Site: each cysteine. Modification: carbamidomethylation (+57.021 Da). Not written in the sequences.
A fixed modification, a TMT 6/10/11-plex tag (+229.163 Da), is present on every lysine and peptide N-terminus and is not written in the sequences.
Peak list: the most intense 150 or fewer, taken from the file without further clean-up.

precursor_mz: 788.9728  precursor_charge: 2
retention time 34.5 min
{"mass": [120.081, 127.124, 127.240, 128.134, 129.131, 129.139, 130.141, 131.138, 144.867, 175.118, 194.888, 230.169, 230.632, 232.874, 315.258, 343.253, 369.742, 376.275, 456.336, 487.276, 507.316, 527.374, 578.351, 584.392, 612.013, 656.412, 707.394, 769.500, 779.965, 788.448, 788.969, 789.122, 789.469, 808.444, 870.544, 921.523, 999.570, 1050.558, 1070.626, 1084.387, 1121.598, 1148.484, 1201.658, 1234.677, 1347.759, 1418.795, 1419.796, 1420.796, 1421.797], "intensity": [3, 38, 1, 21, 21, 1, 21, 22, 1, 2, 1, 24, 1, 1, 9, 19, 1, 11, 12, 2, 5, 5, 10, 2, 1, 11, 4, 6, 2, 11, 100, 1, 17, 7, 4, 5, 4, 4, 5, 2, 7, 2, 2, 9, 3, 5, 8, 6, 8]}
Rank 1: LLAELTEAMK
Reliability: secure, 99%
Lower-ranked matches: none
Modifications: only the fixed ones; Chemical formula: C65[13C]8H127N13[15N]2O20S; Calculated mass: 1575.9312 Da; Precursor mass error: -0.1 ppm; Explained intensity: 86%; Cleavages seen: 9 of 9; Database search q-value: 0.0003; Protein: Optineurin (OPTN, Q90Z16); Residues: 375-384; Observed mass: 1575.931 Da
Ions assigned: y1 376.275; y2 507.316; y3 578.351; y4 707.394; y5 808.444; y6 921.523; y7 1050.558; y8 1121.598; y9 1234.677; b1 343.253; b2 456.336; b3 527.374; b4 656.412; b5 769.500; b6 870.544; b8 1070.626; b9 1201.658; a1 315.258; prec-18(2+) 779.965; prec(2+) 788.969; cleaved tag 230.169; tag reporter 127.124; tag reporter 128.134; tag reporter 129.131; tag reporter 129.139; tag reporter 130.141; tag reporter 131.138; prec(2+) isotope 789.469

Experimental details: Derived from Gallus gallus. Conditions of this sample: strain: specific-pathogen-free chicken; material: bursa of Fabricius; fraction: 5. Digest: trypsin. Instrument = Q Exactive Plus; fragmentation = HCD.